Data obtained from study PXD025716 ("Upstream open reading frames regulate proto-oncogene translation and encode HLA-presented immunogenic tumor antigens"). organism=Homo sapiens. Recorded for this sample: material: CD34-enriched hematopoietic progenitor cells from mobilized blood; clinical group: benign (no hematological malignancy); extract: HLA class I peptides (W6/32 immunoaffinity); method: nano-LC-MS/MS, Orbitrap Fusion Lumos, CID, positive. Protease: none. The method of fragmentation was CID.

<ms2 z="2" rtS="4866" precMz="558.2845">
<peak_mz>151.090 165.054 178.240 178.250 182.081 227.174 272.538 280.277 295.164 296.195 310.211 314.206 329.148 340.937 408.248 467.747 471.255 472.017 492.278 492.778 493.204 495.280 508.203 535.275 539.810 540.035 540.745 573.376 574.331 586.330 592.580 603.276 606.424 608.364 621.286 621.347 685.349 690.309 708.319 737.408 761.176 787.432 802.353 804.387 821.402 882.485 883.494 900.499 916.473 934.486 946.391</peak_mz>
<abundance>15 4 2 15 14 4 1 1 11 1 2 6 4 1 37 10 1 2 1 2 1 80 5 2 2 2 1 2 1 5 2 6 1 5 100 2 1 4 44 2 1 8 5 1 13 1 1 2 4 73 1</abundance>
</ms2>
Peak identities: 182.081 y1 | 295.164 y2 | 408.248 y3 | 495.280 y4 | 608.364 y5 | 737.408 y6 | 508.203 b4 | 621.286 b5 | 708.319 b6 | 821.402 b7 | 934.486 b8 | 603.276 b5-H2O | 690.309 b6-H2O | 916.473 b8-H2O | 227.174 internal LL | 296.195 internal LSL-H2O | 314.206 internal LSL
Peptide matches:
- YSQELSLLY: 99%
Theoretical neutral mass: 1114.5546 Da
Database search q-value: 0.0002
Source protein: DNA-dependent protein kinase catalytic subunit (PRKDC, P78527)
Order not shown by the fragments: Y1-Q3